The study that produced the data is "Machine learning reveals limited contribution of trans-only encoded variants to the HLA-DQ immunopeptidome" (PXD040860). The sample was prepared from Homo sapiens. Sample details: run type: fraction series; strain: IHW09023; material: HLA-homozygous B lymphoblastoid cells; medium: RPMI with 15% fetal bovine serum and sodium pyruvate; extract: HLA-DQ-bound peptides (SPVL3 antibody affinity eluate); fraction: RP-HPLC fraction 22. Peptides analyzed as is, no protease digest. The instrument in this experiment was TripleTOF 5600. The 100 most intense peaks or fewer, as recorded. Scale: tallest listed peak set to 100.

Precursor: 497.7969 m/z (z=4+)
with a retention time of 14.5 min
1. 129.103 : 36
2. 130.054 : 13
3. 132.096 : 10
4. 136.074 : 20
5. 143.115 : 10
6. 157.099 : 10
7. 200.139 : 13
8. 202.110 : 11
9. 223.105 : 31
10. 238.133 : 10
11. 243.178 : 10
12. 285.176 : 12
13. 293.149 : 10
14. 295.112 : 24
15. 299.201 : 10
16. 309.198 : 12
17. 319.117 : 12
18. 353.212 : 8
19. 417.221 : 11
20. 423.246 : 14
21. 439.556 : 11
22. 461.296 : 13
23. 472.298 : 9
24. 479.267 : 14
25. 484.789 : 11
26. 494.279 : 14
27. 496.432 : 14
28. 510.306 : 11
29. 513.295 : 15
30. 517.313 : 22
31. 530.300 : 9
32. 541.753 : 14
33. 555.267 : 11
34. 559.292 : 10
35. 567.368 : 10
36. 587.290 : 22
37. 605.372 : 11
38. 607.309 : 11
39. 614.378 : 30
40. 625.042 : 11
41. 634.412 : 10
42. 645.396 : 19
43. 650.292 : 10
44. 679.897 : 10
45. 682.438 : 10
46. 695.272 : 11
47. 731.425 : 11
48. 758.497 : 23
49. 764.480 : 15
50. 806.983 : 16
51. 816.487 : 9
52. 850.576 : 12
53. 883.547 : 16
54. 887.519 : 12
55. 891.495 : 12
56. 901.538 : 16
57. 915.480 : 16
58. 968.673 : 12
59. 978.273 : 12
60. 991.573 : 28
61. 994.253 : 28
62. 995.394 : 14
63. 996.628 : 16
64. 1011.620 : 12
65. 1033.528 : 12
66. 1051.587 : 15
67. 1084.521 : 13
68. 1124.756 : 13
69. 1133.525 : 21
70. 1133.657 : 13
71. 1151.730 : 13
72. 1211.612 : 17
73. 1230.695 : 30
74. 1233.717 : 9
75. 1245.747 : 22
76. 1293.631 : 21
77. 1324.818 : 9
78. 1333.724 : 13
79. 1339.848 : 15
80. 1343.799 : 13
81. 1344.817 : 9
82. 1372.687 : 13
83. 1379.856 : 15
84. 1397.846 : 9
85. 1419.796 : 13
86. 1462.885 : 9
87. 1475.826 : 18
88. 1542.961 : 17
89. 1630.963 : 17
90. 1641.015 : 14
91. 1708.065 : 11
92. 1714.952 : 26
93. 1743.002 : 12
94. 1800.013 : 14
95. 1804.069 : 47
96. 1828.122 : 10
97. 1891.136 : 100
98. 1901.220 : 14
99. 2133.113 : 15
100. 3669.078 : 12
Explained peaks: y5 517.313, y6 +K 645.396, y7 +L 758.497, y8 +E 887.519, y13 2+ 764.480, y14 +L 1641.015, y15 +Y 1804.069, y16 +S 1891.136, b10 1230.695, b11 +L 1343.799, b13 +KA 1542.961, b16 3+ +KGI 614.378, y1-H2O 130.054, b10-NH3 2+ 607.309, a2 157.099, Imm-Y 136.074, b11 13C 1344.817
Proposed peptide: PSYLKRVKEELKAKGIE
Confidence: 99%
Other contenders: none close
Modifications: none
Molecular formula: C90H154N24O26
Share of listed intensity explained: 26%
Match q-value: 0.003
Protein: E3 ubiquitin-protein ligase DTX3L (DTX3L, Q8TDB6)
Precursor neutral mass: 1987.158 Da
Order taken from the database: K5-E9, K14-I16